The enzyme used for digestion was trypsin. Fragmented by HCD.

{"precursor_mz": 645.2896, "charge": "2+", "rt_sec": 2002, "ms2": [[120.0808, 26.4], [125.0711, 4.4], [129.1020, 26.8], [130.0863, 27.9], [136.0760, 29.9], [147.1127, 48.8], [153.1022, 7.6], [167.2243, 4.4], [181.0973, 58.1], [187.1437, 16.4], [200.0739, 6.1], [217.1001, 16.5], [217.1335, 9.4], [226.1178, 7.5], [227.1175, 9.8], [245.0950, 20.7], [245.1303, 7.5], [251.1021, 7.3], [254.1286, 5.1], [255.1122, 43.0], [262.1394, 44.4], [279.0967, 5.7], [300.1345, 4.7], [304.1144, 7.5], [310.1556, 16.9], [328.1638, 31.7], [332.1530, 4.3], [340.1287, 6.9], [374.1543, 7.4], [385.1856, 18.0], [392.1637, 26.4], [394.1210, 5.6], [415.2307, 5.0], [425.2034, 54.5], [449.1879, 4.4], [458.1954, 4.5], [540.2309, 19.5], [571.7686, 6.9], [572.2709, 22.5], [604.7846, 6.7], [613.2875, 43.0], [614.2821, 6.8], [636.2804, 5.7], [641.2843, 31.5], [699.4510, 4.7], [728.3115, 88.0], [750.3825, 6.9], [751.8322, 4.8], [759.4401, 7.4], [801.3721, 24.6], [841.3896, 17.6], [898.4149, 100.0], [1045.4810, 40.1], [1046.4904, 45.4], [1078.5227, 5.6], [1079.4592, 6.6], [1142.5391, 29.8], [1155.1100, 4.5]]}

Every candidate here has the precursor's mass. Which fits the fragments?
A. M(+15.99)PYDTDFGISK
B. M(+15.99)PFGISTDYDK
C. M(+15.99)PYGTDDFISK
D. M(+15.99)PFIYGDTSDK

(B)
A count of matched b and y ions gives 5 for A, 14 for B, 5 for C and 8 for D.

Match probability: 0.99
Peak identities:
120.0808,imm(F)
129.1020,y1-18
130.0863,y1-17
136.0760,imm(Y)
147.1127,y1
181.0973,b2-64
217.1001,a2
217.1335,int(PF-28)
245.0950,b2
245.1303,int(PF)
251.1021,int(DY-28)
262.1394,y2
279.0967,int(DY)
304.1144,int(STD)
328.1638,b3-64
374.1543,b3-18
385.1856,b4-64
392.1637,b3
394.1210,int(DYD)
415.2307,int(PFGI)
425.2034,y3
449.1879,b4
540.2309,y4
571.7686,y10^2+
613.2875,p-64^2+
636.2804,p-18^2+
641.2843,y5
728.3115,y6
801.3721,b8-64
841.3896,y7
898.4149,y8
1045.4810,y9
1046.4904,y9 13C
1142.5391,y10